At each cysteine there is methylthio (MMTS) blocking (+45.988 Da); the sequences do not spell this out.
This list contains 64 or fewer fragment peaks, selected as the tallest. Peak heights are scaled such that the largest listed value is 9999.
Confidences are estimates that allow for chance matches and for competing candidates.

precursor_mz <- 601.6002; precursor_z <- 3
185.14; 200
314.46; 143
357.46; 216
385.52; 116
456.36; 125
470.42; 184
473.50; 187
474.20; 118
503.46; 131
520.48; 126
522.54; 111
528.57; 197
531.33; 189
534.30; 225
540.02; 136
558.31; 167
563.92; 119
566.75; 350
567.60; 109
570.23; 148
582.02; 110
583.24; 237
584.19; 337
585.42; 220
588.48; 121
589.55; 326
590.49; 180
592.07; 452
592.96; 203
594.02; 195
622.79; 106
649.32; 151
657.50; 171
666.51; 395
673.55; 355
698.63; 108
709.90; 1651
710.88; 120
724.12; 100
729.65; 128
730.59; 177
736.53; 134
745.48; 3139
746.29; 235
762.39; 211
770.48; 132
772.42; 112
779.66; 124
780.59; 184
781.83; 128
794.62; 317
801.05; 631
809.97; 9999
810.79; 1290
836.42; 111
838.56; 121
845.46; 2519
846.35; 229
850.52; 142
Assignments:
y9²⁺	566.75
y11²⁺	666.51
y12²⁺	709.90
y13²⁺	745.48
y14²⁺	809.97
y15²⁺	845.46
b2	185.14
Shortlist:
#1 LAEASQAADESFRMCK: 99%
Error: -0.5 ppm
Share of listed intensity explained: 63%
Backbone bonds with an ion: 6 of 15
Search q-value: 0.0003
Order taken from the database: Q6-A7, A8-K16

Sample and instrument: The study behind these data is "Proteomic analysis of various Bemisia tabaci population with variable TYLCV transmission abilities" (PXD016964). Sample from Bemisia tabaci. Experimental condition: material: whole adult insects; medium: cotton seedlings. Digestion protease: trypsin. The peptides were measured on LTQ Orbitrap Velos. MS2 resolution: low (0.5 m/z tolerance).